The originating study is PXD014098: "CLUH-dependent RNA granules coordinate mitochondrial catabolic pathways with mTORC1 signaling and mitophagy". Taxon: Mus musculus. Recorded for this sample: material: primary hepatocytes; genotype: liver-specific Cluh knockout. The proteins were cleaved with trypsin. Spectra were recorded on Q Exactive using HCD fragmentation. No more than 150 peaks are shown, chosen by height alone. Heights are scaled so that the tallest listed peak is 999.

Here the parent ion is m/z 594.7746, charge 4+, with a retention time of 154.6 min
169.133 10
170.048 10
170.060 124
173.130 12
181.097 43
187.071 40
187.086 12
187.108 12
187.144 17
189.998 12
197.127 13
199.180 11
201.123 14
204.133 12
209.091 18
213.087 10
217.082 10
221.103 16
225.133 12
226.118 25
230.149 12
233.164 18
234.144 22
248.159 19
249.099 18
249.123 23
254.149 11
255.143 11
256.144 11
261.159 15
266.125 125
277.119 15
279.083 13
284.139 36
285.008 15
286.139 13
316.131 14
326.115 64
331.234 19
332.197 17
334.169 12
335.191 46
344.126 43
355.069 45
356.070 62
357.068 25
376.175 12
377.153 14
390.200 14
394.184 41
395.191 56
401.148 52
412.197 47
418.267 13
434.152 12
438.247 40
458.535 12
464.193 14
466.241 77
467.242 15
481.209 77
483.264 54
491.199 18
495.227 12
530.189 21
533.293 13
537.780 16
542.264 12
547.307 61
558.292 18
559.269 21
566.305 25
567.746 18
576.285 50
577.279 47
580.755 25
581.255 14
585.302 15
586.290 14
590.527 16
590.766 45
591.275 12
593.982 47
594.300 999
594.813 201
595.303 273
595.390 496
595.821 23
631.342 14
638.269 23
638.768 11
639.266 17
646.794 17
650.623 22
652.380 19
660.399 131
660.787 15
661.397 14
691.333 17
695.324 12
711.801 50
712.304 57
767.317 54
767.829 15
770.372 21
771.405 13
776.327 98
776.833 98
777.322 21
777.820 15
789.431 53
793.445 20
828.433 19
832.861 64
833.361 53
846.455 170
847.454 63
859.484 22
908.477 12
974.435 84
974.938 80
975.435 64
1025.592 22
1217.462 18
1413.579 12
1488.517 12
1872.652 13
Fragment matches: y(2) +SK = 234.144, y(3) +T = 335.191, y(9)^2+ = 580.755, y(10)^2+ +D = 638.269, y(11)^2+ +F = 711.801, y(12)^2+ +E = 776.327, y(13)^2+ +I = 832.861, y(15)^2+ +PW = 974.435, y(12)-H2O^2+ = 767.317, b(3)-NH3 = 412.197, b(5)-NH3 = 695.324, y(9)^2+ isotope = 581.255, y(10)^2+ isotope = 638.768, y(10)^2+ 2nd isotope = 639.266, y(11)^2+ isotope = 712.304, y(12)^2+ isotope = 776.833, y(13)^2+ isotope = 833.361, y(15)^2+ isotope = 974.938, y(15)^2+ 2nd isotope = 975.435
Suggested sequence: WNKPWIEFDMMREYDTSK
Confidence: fairly high, 90%
PTMs: none
Formula: C108H154N26O31S2
From protein: Large ribosomal subunit protein bL19m (Mrpl19, Q9D338)
Taxon: Mus musculus
Measured neutral mass: 2375.069 Da
Order not shown by the fragments: W1-K3, P4-W5, M10-D15, S17-K18